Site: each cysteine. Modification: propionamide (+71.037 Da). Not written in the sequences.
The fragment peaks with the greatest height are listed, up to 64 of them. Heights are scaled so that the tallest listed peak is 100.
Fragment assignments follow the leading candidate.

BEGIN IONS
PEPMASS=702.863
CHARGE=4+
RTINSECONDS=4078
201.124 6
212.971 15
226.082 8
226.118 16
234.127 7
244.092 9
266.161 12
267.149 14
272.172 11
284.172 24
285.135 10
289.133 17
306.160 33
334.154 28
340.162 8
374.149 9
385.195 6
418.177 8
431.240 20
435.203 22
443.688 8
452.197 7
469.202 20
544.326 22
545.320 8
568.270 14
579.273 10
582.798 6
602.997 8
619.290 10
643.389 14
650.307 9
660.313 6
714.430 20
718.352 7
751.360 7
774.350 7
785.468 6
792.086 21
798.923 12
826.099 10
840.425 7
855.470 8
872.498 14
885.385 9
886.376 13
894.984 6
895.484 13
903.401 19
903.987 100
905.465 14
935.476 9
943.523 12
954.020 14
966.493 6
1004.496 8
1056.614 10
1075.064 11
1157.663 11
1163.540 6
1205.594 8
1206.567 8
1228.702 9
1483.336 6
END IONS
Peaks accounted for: 903.987 y17^2 | 306.160 a2 | 334.154 b2 | 284.172 y2 | 435.203 b3 | 544.326 y4 | 792.086 y22^3 | 469.202 PQNE internal | 714.430 y6 | 431.240 y3 | 903.401 b7 | 226.118 PQ internal | 267.149 y2-NH3 | 872.498 y8 | 568.270 PQNEV internal | 643.389 y5 | 886.376 b7-NH3 | 895.484 y17-NH3^2 | 798.923 y15^2 | 266.161 y2-H2O | 943.523 y9 | 1157.663 y11 | 1075.064 y20^2 | 579.273 PLCGH internal | 1056.614 y10 | 285.135 FH internal | 650.307 PLCGHA internal | 885.385 b7-H2O | 244.092 NE internal | 1228.702 y12 | 855.470 y16^2 | 602.997 y17^3 | 340.162 PQN internal | 226.082 NE-H2O internal | 774.350 b6 | 660.313 b5 | 894.984 y17-H2O^2 | 785.468 y7
Suggested sequence: WFTPQNEVPLCGHATLASAAVLFHK - high
PTMs: only the fixed ones | Explained intensity: 73% | Bond coverage: 19 of 24 | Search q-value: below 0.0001 | Protein's organism: Bos taurus

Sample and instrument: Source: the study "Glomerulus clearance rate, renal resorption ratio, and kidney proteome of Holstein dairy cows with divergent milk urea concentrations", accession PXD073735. The sample was obtained from Bos taurus. Sample conditions: strain: German Holstein; material: kidney cortex and medulla; medium: total mixed ration, 15% crude protein. The enzyme used for digestion was trypsin. What were the spectra measured on? Q Exactive HF.